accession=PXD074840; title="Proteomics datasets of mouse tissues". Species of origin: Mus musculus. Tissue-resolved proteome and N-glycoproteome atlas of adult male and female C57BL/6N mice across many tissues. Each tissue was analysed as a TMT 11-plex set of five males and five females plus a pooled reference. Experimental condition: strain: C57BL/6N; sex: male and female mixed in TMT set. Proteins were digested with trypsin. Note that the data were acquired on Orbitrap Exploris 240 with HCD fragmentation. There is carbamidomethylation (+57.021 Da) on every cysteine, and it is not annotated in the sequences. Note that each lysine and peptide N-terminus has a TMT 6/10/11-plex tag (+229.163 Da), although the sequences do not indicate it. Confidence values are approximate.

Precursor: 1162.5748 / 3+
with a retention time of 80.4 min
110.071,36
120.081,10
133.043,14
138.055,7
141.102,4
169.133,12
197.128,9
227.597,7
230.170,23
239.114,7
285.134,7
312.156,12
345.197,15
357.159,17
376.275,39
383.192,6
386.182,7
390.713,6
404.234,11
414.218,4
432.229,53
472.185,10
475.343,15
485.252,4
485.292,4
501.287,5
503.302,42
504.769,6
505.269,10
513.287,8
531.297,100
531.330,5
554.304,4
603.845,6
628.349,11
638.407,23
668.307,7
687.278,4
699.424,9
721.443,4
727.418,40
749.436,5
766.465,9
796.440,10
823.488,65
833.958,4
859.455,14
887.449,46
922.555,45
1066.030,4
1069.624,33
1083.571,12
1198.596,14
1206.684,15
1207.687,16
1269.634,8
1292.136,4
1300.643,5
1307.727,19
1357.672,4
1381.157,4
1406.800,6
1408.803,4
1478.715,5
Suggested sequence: DSVPVCPVDASGCFTEEVTHFVGQYVK [high]
Modifications: only the fixed ones
Elemental formula: C149[13C]8H239N35[15N]2O48S2
Calculated monoisotopic mass: 3484.7049 Da
Share of listed intensity explained: 89%
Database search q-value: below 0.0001
From protein: Isoleucine--tRNA ligase, cytoplasmic (Iars1, Q8BU30)
Taxon: Mus musculus
Neutral mass: 3484.703 Da
Peak assignments:
- 110.071: Imm-H
- 120.081: Imm-F
- 133.043: Imm-C(cam)
- 169.133: internal VP-CO
- 197.128: internal VP
- 230.170: cleaved tag
- 239.114: internal TH
- 285.134: internal HF
- 312.156: internal PVD
- 345.197: b1
- 357.159: internal PVC
- 376.275: y1
- 383.192: internal PVDA
- 386.182: internal THF
- 404.234: a2
- 414.218: b2-H2O
- 432.229: b2
- 472.185: internal CPVD
- 475.343: y2
- 485.252: internal VTHF
- 503.302: a3
- 513.287: b3-H2O
- 531.297: b3
- 603.845: y8^2
- 628.349: b4
- 638.407: y3
- 668.307: internal PVCPVD
- 699.424: a5
- 727.418: b5
- 749.436: y4-NH3
- 766.465: y4
- 823.488: y5
- 859.455: a6
- 887.449: b6
- 922.555: y6
- 1069.624: y7
- 1083.571: b8
- 1198.596: b9
- 1206.684: y8
- 1207.687: y8 iso1
- 1269.634: b10
- 1307.727: y9
- 1406.800: y10